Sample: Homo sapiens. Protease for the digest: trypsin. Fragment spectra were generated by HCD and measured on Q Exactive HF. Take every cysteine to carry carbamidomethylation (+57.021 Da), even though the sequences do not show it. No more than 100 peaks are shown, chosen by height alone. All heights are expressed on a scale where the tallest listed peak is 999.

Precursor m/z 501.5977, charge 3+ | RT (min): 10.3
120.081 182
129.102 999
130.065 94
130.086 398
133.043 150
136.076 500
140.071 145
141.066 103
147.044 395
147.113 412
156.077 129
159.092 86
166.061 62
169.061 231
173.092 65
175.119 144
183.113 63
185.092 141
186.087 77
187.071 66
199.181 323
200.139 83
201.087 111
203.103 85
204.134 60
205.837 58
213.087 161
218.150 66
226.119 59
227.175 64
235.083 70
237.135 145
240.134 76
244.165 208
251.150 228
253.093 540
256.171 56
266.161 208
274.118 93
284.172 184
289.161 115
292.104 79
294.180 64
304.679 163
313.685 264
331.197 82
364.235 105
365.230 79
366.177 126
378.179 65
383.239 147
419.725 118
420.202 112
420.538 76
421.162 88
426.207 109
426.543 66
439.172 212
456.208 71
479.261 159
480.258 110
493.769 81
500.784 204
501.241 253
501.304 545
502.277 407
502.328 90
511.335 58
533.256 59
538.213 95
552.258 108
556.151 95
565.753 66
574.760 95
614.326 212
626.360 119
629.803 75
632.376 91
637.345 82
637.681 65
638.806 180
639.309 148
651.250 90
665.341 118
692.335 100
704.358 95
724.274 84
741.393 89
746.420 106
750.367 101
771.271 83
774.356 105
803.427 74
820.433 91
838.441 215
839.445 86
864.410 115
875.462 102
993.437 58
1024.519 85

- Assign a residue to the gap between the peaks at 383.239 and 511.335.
  Difference 128.096, in line with lysine (K) (residue mass 128.095).

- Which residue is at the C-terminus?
  K (lysine).

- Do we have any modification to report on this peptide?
  No, none to report.

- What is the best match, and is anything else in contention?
  1. ILHDWPDDKVHK: secure, 99%

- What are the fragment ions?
  y1-18: 129.102
y1-17: 130.086
y1: 147.113
imm(W): 159.092
a2: 199.181
b2: 227.175
b4(2+): 240.134
y4(2+): 256.171
y2-18: 266.161
y2: 284.172
y5-18(2+): 304.679
y5(2+): 313.685
b3: 364.235
y3-18: 365.230
int LHD: 366.177
y3: 383.239
y7(2+): 419.725
y10(3+): 426.207
y10(3+) isotope: 426.543
int HDW: 439.172
int PDDK: 456.208
b4: 479.261
int DKVH: 480.258
y4: 511.335
b9-17(2+): 552.258
y5: 626.360
y10-18(2+): 629.803
a5: 637.345
y10(2+): 638.806
y10(2+) isotope: 639.309
b5: 665.341
int PDDKVH: 692.335
y6: 741.393
y7-18: 820.433
y7: 838.441
y7 isotope: 839.445
y8: 1024.519